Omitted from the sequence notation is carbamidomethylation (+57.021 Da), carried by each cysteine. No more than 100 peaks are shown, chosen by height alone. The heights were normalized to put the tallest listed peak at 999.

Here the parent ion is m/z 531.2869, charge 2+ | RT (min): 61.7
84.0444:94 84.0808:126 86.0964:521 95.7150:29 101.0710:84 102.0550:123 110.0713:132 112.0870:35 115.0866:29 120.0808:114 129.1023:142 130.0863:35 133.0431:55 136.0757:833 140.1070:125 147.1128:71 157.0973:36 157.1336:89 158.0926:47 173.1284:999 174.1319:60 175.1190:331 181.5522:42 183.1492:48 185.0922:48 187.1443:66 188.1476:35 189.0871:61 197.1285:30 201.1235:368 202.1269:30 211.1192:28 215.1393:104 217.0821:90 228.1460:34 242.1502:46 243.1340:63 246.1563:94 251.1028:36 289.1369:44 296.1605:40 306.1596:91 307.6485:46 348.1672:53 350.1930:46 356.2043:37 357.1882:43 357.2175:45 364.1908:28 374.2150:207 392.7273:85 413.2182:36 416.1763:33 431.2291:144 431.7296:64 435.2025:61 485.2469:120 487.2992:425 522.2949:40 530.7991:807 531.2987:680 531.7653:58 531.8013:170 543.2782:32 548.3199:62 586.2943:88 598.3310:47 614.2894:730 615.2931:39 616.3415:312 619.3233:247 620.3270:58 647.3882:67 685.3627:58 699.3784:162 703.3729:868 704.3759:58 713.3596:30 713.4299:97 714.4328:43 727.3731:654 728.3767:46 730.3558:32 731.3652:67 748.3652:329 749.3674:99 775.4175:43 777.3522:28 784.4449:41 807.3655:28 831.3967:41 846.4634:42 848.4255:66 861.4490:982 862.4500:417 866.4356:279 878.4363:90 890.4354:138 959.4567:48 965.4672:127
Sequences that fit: {"TVLEK[Propionyl]EMR": "90%"}
Mods: propionylation on K5
Chemical formula: C45H80N12O15S
Calculated mass: 1060.5587 Da
Error: +0.5 ppm
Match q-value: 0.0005
Protein match: GTP-binding protein 4 (GTPBP4, Q9BZE4)
Residues: 518-525
Peak annotations: 84.0444 (Imm-E-H2O) | 86.0964 (Imm-L/I) | 102.0550 (Imm-E) | 112.0870 (Imm-R-NH3) | 158.0926 (y1-NH3+) | 173.1284 (a2+) | 174.1319 (a2+ isotope) | 175.1190 (y1+) | 201.1235 (b2+) | 202.1269 (b2+ isotope) | 306.1596 (y2+) | 431.2291 (y6++) | 431.7296 (y6++ isotope) | 435.2025 (y3+) | 619.3233 (y4+) | 620.3270 (y4+ isotope) | 730.3558 (y5-H2O+) | 748.3652 (y5+) | 749.3674 (y5+ isotope) | 861.4490 (y6+) | 862.4500 (y6+ isotope)

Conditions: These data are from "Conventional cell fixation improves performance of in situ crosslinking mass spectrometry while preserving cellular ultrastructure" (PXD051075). Organisms in this study: Escherichia coli and Homo sapiens. Recorded for this sample: strain: A549; material: cells; treatment: 4% formaldehyde fixation; dose: 1 mM labeling reagent; time: 30 min labeling; medium: Ham's F-12K with 10% FBS. The digest was prepared with trypsin. Measured on Orbitrap Eclipse (HCD).